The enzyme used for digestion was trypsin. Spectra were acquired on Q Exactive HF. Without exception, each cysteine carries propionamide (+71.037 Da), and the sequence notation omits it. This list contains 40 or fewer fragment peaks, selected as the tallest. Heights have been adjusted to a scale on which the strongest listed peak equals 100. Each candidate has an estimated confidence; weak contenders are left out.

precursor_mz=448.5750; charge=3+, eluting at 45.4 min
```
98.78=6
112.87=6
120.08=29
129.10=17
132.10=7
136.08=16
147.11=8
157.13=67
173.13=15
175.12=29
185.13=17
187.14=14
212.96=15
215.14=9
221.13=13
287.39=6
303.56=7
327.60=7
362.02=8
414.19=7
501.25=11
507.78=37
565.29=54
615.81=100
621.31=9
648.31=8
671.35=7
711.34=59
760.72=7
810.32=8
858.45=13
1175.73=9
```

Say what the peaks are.
* 615.81 = y9 2+
* 565.29 = y8 2+
* 507.78 = y7 2+
* 175.12 = y1
* 120.08 = F immonium
* 136.08 = Y immonium
* 187.14 = a2
* 858.45 = y6
* 501.25 = y3
* 215.14 = b2
* 648.31 = y4

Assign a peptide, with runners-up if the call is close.
* LTDRPIFYYR (prob. 99%)